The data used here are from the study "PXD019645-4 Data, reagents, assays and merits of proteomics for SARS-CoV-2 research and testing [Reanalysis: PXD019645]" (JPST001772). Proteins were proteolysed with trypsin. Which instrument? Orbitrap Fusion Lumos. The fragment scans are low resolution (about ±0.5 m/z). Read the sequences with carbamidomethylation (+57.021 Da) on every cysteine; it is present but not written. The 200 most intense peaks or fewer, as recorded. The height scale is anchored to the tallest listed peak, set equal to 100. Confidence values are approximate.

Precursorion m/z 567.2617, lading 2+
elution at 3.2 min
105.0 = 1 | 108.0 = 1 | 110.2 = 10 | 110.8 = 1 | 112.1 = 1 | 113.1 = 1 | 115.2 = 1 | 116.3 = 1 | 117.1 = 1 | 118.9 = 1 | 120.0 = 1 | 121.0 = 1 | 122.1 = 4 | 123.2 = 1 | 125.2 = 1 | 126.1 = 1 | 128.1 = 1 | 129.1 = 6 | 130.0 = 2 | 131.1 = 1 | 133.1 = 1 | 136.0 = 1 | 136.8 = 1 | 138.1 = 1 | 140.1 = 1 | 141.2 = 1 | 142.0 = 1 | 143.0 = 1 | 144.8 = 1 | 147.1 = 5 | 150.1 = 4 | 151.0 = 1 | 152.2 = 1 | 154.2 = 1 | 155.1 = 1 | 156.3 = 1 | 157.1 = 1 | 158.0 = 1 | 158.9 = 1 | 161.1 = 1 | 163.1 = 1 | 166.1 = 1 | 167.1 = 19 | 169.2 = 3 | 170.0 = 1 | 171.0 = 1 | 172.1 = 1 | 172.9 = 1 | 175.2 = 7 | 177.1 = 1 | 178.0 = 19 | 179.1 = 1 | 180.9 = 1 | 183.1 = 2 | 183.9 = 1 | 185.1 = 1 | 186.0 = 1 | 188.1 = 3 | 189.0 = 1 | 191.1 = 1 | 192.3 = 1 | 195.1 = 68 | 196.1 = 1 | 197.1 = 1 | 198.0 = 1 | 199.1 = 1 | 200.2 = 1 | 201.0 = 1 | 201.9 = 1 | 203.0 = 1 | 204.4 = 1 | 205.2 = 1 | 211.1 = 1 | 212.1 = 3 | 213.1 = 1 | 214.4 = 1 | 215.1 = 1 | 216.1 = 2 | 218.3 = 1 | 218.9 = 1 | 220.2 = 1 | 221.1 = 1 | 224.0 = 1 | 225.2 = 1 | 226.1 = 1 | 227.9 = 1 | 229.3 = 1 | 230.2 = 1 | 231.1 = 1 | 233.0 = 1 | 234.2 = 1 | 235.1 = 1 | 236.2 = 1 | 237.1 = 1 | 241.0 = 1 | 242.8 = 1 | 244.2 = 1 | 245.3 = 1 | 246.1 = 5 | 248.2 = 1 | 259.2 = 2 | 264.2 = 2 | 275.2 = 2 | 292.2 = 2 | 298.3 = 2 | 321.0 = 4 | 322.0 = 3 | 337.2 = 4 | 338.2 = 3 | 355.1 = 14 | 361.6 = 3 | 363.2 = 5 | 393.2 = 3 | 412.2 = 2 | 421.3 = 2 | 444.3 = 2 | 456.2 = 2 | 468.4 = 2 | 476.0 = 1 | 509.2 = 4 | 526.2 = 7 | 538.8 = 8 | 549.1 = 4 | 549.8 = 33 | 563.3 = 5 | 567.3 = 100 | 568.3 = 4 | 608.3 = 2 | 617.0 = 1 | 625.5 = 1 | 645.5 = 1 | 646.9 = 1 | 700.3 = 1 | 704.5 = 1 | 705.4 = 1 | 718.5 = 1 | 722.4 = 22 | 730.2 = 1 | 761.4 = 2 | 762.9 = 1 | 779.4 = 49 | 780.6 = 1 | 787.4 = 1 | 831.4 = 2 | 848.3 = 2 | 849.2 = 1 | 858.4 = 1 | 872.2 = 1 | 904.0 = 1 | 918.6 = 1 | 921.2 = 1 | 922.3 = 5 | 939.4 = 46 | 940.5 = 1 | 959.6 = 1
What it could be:
  GHCGPVYSTR [99%]
Modifications: only the fixed ones
Theoretical neutral mass: 1132.5084 Da
Mass error: +0.4 ppm
Backbone bonds with an ion: 7 of 9
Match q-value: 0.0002
Observed mass: 1132.509 Da
Assignments: 195.1 is b(2), 779.4 is y(7), 939.4 is y(8), 722.4 is y(6), 167.1 is a(2), 355.1 is b(3), 110.2 is imm H, 538.8 is y(9)(2+), 175.2 is y(1), 526.2 is y(4), 363.2 is y(3), 337.2 is b(3)-H2O, 412.2 is b(4), 259.2 is y(2)-NH3, 608.3 is b(6), 761.4 is y(7)-H2O, 940.5 is y(8) isotope